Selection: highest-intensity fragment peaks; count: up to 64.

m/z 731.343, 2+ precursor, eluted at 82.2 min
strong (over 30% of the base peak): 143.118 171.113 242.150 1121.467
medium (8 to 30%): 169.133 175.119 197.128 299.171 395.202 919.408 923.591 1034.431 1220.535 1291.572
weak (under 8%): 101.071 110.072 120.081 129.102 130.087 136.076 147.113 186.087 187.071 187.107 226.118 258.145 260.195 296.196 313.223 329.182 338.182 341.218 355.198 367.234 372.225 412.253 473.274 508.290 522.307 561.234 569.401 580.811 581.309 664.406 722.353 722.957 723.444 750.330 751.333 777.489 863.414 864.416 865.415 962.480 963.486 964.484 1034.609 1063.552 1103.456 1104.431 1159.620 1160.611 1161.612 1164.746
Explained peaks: y1 +R at 175.119, y2 +Y at 338.182, y3 +G at 395.202, y4 +L at 508.290, y8 at 919.408, y9 +D at 1034.431, y10 +S at 1121.467, y10^2+ at 561.234, y11 +V at 1220.535, y12 +A at 1291.572, b2 +GL at 171.113, b3 +A at 242.150, b4 +V at 341.218, y10-H2O at 1103.456, y10-NH3 at 1104.431, a2 at 143.118, a4 at 313.223, internal VS at 187.107, internal AVS at 258.145, immonium Y at 136.076
Sequence: GLAVSDN(-nh3)GPC(cam)LGYR, probability 0.70
Precursor neutral mass: 1460.671 Da

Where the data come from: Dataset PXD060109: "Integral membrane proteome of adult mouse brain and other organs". Sample species: Mus musculus. The proteins underwent trypsin digestion.